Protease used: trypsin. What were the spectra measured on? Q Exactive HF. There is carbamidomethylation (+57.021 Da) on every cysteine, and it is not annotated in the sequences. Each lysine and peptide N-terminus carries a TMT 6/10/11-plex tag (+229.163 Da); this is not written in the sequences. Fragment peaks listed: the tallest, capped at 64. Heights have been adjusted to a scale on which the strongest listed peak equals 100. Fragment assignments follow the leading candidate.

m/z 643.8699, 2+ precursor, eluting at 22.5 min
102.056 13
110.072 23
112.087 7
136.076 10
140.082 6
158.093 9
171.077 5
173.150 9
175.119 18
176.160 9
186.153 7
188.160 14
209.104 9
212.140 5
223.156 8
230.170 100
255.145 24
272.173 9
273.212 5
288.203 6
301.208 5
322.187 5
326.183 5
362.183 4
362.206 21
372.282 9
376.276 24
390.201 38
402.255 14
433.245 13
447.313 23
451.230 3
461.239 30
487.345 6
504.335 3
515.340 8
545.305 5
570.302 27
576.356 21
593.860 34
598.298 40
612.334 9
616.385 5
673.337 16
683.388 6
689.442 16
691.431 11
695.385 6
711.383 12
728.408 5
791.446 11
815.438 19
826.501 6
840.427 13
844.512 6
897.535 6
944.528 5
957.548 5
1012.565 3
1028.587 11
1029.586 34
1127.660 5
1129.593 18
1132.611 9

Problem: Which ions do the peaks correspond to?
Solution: imm. E 102.056, imm. H 110.072, tag ion 230.170, AHI internal 322.187, a1 362.206, y1 376.276, b1 390.201, a2 433.245, y2 447.313, AHIE internal 451.230, b2 461.239, a3 570.302, y3 576.356, b3 598.298, a4 683.388, y4 689.442, b4 711.383, y5 826.501, b5 840.427, y6 897.535

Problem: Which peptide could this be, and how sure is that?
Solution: CAHIEAK
Assignment confidence: 99%
Other candidates: n/a